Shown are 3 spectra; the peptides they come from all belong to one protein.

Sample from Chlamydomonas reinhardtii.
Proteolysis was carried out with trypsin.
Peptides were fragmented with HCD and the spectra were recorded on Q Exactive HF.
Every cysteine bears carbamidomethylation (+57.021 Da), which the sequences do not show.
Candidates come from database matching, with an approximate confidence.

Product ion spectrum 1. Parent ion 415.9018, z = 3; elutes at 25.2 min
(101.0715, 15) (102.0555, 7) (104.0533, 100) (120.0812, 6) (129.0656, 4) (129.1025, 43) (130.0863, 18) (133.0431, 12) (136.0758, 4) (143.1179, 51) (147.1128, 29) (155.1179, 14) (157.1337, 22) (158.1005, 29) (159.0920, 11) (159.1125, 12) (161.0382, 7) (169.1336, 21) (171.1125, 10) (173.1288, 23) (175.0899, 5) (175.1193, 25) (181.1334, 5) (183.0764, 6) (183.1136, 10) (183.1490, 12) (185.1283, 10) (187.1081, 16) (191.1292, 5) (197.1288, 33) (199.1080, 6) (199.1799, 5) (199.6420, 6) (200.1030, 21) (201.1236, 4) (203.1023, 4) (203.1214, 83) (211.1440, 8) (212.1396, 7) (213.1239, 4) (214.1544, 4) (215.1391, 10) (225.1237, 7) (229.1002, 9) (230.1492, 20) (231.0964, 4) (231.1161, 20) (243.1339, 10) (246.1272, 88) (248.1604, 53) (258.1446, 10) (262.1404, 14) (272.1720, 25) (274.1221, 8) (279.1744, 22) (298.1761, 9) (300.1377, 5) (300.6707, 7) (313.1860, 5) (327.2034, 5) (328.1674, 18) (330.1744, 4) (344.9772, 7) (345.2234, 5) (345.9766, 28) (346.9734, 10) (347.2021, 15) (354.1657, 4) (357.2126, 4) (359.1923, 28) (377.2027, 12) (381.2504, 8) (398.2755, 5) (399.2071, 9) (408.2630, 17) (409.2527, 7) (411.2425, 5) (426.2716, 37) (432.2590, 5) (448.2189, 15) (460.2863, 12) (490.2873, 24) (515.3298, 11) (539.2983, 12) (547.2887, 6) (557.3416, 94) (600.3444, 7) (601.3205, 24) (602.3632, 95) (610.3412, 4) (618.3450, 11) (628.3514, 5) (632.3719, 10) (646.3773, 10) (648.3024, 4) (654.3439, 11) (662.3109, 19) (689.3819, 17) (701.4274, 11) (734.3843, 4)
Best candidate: KTPVMAQLETK (high, 99%)
Ions assigned:
101.0715: imm(Q)
102.0555: imm(E)
104.0533: imm(M)
129.1025: y1-H2O
130.0863: y1-NH3
147.1128: y1
212.1396: b2-H2O
213.1239: b2-NH3
230.1492: b2
248.1604: y2
298.1761: TPV internal
300.6707: y5-H2O++
313.1860: AQL internal
327.2034: b3
328.1674: PVM internal
359.1923: y3-H2O
377.2027: y3
398.2755: a4
399.2071: PVMA internal
408.2630: b4-H2O
426.2716: b4
490.2873: y4
539.2983: b5-H2O
601.3205: y5-NH3
610.3412: b6-H2O
618.3450: y5
628.3514: b6
689.3819: y6

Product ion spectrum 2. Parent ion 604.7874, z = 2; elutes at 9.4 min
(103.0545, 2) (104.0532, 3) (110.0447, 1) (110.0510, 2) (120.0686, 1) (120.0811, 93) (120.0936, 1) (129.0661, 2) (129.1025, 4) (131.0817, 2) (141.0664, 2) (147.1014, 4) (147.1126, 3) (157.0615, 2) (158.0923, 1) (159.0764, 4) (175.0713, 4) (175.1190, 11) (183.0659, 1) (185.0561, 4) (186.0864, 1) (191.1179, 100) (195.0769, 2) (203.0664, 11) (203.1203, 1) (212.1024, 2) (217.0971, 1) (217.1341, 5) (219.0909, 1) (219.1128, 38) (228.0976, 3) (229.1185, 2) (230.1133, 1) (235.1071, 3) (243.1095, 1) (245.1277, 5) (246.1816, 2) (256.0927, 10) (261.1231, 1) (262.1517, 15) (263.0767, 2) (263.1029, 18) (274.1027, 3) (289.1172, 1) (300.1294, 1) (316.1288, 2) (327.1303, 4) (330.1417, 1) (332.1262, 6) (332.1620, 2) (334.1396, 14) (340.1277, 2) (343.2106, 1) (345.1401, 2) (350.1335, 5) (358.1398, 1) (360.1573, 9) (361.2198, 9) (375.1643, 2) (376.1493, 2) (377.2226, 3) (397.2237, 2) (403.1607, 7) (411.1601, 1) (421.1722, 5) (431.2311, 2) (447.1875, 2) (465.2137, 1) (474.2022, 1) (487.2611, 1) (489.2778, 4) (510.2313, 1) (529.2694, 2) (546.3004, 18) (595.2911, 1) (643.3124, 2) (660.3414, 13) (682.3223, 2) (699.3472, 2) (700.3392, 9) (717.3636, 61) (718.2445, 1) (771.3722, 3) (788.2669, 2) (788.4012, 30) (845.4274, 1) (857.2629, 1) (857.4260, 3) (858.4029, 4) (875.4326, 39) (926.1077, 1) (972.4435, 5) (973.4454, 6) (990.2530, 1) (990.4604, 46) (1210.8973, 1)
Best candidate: AFDSAGNGQVSR (high, 99%)
Ions assigned:
120.0811: imm(F)
129.0661: AG internal
131.0817: SA-CO internal
141.0664: SA-H2O internal
158.0923: y1-NH3
159.0764: SA internal
175.0713: DS-CO internal
175.1190: y1
185.0561: DS-H2O internal
186.0864: GQ internal
191.1179: a2
203.0664: DS internal
219.1128: b2
235.1071: FD-CO internal
243.1095: AGN internal
245.1277: y2-NH3
256.0927: DSA-H2O internal
262.1517: y2
263.1029: FD internal
274.1027: DSA internal
300.1294: NGQ internal
316.1288: b3-H2O
330.1417: SAGN internal
332.1262: FDS-H2O internal
334.1396: b3
343.2106: y3-H2O
350.1335: FDS internal
361.2198: y3
403.1607: b4-H2O
421.1722: b4
474.2022: b5-H2O
489.2778: y4
529.2694: y5-NH3
546.3004: y5
643.3124: y6-NH3
660.3414: y6
699.3472: y7-H2O
700.3392: y7-NH3
717.3636: y7
771.3722: y8-NH3
788.4012: y8
857.4260: y9-H2O
858.4029: y9-NH3
875.4326: y9
972.4435: y10-H2O
990.4604: y10

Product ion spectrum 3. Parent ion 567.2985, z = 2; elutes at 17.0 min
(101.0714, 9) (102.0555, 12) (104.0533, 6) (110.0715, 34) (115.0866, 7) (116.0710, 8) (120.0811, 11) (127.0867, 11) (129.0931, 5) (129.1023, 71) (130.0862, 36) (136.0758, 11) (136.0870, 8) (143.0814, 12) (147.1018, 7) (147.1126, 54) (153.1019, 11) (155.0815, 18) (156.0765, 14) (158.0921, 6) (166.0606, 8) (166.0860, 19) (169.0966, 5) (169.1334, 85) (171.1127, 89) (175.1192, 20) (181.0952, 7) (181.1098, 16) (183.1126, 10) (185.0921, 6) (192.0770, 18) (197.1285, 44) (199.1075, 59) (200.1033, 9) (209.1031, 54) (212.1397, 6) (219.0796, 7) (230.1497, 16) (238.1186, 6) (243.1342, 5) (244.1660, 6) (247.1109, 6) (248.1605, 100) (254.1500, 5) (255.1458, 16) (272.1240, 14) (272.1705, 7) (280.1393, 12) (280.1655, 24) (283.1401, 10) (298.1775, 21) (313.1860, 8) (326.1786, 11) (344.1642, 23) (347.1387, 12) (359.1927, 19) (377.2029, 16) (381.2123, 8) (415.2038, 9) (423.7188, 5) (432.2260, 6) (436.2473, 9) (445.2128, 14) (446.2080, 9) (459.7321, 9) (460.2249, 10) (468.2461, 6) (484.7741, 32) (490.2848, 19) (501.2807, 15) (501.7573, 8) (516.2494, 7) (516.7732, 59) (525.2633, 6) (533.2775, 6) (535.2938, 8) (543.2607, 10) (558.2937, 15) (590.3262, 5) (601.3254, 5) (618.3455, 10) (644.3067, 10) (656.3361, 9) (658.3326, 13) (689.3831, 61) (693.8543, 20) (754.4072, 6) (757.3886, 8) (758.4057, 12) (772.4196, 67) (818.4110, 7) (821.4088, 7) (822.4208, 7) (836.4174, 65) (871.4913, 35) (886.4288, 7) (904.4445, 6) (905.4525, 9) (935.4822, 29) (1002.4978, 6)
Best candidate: TPVM[+15.9949]AQLETK (high, 99%)
Ions assigned:
101.0714: imm(Q)
102.0555: imm(E)
104.0533: imm(M)
129.1023: y1-H2O
130.0862: y1-NH3
147.1126: y1
169.1334: PV-CO internal
171.1127: a2
181.0952: b2-H2O
197.1285: PV internal
199.1075: b2
200.1033: AQ internal
219.0796: M[+15.9949]A internal
230.1497: y2-H2O
243.1342: LE internal
247.1109: VM[+15.9949] internal
248.1605: y2
280.1655: b3-H2O
298.1775: b3
313.1860: AQL internal
344.1642: PVM[+15.9949] internal
347.1387: M[+15.9949]AQ internal
359.1927: y3-H2O
377.2029: y3
381.2123: b4-CH4SO
415.2038: PVM[+15.9949]A internal
436.2473: y8-CH4SO++
445.2128: b4
446.2080: VM[+15.9949]AQ internal
459.7321: y8-NH3++
460.2249: M[+15.9949]AQL internal
468.2461: y8++
484.7741: y9-CH4SO++
490.2848: y4
516.2494: b5
516.7732: y9++
535.2938: prec-CH4SO++
543.2607: PVM[+15.9949]AQ internal
558.2937: prec-H2O++
618.3455: y5
644.3067: b6
689.3831: y6
757.3886: b7
772.4196: y7-CH4SO
818.4110: y7-H2O
836.4174: y7
871.4913: y8-CH4SO
886.4288: b8
935.4822: y8

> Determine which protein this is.
EF-hand domain-containing protein (CHLRE_10g466650v5, A8I1S7).

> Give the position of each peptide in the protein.
KTPVMAQLETK (33-43), TPVMAQLETK (34-43), AFDSAGNGQVSR (296-307).

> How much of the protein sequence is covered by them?
23 of 352 amino acid residues (7%).